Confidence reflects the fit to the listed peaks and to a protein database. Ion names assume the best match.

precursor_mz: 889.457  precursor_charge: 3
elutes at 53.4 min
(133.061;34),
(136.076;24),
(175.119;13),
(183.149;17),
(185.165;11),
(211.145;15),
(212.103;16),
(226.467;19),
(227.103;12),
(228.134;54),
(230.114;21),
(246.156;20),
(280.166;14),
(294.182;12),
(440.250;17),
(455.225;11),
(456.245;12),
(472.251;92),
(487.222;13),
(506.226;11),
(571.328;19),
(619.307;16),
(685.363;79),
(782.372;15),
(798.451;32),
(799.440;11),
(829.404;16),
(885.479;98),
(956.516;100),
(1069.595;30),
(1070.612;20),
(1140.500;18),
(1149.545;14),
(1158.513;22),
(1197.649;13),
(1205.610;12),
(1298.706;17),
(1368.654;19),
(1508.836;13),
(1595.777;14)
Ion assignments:
imm(Y) 136.076
y1 175.119
internal PI-CO 183.149
internal PI 211.145
internal TQ-H2O 212.103
internal PE 227.103
b2 228.134
internal TQ 230.114
y2 246.156
internal PITQ 440.250
y4-NH3 455.225
b4 456.245
y4 472.251
internal NIDY 506.226
b5 619.307
y6 685.363
b6 782.372
y7 798.451
y8 885.479
y9 956.516
y10 1069.595
b10-H2O 1140.500
b10 1158.513
y11 1197.649
y12 1298.706
b12 1368.654
y14 1508.836
Suggested sequence: INIDYYGSMTPITQLASINVPEAR 0.99
PTMs: none
Formula: C118H188N30O38S
Monoisotopic mass: 2665.3422 Da
Matched intensity: 79%
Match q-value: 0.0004
Order taken from the database: I1-N2, I3-D4, G7-T10, P11-I12, N19-V20, P21-E22

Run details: The study examines the function of DivIVA-domain proteins of Mycobacterium smegmatis, here the interaction partners of Msm5083 in lipid biogenesis. Anti-FLAG immunoprecipitates from a strain expressing 3XFLAG-tagged Msm5083 and from a control strain carrying the empty 3XFLAG vector, both grown 12 h, were compared in four biological replicates each. Experimental condition: organism: Mycobacterium smegmatis; material: cell lysate immunoprecipitate; treatment: anti-FLAG pull-down; time: 12 h growth. Protein cleavage by trypsin. MS/MS on orbitrap, fragmentation by HCD.